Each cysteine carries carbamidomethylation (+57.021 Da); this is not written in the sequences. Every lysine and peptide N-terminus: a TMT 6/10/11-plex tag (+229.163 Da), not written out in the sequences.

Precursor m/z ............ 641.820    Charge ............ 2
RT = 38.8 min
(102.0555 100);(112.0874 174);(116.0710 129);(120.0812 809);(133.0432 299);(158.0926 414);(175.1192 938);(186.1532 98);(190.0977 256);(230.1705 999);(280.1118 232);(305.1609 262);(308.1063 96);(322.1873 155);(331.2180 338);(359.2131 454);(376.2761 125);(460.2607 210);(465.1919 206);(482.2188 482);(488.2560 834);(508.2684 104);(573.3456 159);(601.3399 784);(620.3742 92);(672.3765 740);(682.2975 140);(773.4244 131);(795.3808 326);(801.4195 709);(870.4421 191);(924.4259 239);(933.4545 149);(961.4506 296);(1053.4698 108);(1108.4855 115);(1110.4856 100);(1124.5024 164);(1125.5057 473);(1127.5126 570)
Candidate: EELAECFR (almost certain, 99%)
Modified residues: only the fixed ones
Elemental formula: C52[13C]4H88N13[15N]O18S
Matched intensity: 81%
Bond coverage: 7 of 7
Protein match: Troponin C, skeletal muscle (Tnnc2, P20801)
Taxon: Mus musculus
Peptide ends: one end was not made by the enzyme
Peaks accounted for: 102.0555 = imm E; 112.0874 = imm R-NH3; 120.0812 = imm F; 133.0432 = imm C(cam); 158.0926 = y_1-NH3; 175.1192 = y_1; 230.1705 = whole tag; 280.1118 = internal-CF-CO; 305.1609 = y_2-NH3; 308.1063 = internal-CF; 322.1873 = y_2; 331.2180 = a_1; 359.2131 = b_1; 460.2607 = a_2; 465.1919 = y_3-NH3; 482.2188 = y_3; 488.2560 = b_2; 573.3456 = a_3; 601.3399 = b_3; 672.3765 = b_4; 682.2975 = y_5; 773.4244 = a_5; 795.3808 = y_6; 801.4195 = b_5; 924.4259 = y_7; 933.4545 = a_6; 961.4506 = b_6

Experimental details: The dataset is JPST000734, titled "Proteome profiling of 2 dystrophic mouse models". The sample material stems from Mus musculus. The sample: strain: C57BL/6 background; material: tibialis anterior muscle; health: mixed: healthy and Duchenne muscular dystrophy models; time: 16 weeks of age; multiplexed genotypes: wild type, mdx, mdx52 (3 mice each); fraction: IEF fraction 28. Proteolysis: trypsin. Spectra were recorded on Q Exactive using HCD fragmentation.